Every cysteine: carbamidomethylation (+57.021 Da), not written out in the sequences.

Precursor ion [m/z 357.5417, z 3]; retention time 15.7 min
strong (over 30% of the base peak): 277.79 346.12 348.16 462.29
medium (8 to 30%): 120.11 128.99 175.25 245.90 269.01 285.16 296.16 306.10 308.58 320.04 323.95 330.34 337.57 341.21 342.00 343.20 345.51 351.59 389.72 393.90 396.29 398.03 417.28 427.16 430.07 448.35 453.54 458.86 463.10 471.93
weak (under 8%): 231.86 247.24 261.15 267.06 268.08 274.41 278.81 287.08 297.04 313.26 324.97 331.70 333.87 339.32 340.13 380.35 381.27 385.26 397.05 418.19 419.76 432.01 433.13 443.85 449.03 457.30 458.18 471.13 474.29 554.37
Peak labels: {"y_2": 261.15, "y_4": 474.29, "y_7²⁺": 393.90, "y_8²⁺": 462.29, "b_2": 285.16, "immonium F": 120.11}
Call: FHKIANVNK, 0.98
Modified residues: none
Formula: C49H79N15O12
Monoisotopic mass: 1069.6033 Da
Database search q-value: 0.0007

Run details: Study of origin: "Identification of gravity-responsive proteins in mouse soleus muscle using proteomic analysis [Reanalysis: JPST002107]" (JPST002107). The specimen is from Mus musculus. Recorded for this sample: strain: C57BL/6J; material: soleus muscle; treatment: hindlimb unloading. Digested with trypsin. The instrument in this experiment was LTQ Orbitrap Elite. Low-resolution MS/MS; allow 0.5 m/z on fragment masses.